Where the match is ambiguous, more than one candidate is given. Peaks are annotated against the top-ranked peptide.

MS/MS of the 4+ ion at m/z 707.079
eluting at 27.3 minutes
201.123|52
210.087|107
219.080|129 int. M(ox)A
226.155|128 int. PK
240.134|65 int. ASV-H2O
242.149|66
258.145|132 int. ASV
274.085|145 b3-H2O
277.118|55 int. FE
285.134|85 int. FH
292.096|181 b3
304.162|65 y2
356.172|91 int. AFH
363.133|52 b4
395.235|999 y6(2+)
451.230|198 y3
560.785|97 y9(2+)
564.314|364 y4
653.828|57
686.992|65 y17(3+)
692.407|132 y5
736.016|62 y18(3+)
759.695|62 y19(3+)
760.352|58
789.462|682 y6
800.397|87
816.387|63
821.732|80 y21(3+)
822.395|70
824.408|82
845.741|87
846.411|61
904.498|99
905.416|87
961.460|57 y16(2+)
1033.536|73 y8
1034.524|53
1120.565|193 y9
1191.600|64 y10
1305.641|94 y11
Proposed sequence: GSM(ox)ASVAFHLNNQM(ox)NASEDPKLFER, high
Mods: oxidation on M3 and oxidation on M14 | Elemental formula: C119H185N35O41S2 | Matched intensity: 81% | Cleavages seen: 15 of 24 | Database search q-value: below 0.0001 | Organism: Aliivibrio salmonicida | Observed mass: 2824.287 Da | Order taken from the database: G1-M3, S5-V6, L10-M14, E18-D19, E24-R25

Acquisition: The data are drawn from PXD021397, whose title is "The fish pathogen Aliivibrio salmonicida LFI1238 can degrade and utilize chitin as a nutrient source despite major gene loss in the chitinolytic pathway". The sample under study is from Aliivibrio salmonicida LFI1238. Experimental condition: strain: LFI1238; medium: minimal medium with 1% beta-chitin as sole carbon source; time: mid-exponential phase. Enzyme: trypsin. Spectra were recorded on Q Exactive using HCD fragmentation.